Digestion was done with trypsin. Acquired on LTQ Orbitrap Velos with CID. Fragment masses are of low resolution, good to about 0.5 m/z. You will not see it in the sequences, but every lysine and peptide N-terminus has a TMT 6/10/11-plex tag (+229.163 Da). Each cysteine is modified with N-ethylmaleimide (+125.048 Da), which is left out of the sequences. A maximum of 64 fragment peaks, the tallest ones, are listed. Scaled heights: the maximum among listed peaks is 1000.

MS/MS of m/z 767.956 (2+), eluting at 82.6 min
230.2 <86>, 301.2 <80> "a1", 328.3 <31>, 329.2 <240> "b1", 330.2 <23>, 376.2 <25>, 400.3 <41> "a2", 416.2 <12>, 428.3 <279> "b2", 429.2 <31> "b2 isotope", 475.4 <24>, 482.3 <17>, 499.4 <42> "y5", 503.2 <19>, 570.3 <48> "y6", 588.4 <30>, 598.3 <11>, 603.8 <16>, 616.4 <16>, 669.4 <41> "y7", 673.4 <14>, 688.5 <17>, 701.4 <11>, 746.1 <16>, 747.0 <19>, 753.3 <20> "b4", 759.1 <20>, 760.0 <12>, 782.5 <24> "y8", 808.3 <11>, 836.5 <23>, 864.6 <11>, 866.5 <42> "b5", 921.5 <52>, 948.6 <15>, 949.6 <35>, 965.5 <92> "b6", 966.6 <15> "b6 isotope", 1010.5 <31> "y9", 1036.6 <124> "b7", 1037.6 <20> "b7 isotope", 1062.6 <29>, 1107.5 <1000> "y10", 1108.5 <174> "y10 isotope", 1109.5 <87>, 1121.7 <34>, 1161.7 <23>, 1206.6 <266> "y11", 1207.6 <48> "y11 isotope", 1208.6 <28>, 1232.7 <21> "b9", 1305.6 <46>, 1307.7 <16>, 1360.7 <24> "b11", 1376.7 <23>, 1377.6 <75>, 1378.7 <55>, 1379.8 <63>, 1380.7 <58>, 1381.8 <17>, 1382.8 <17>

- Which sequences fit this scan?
  VVPCLVAPVAGR, 0.99

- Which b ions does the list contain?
  b1, b2, b4, b5, b6, b7, b9 and b11.

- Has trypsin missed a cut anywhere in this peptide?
  Count: 0.

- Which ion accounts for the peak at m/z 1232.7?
  mz=1232.7; ion=b9; description=the first 9 residues (VVPCLVAPV), charge 1+

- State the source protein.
  Filamin-B (Flnb, Q80X90), residues 988 to 999.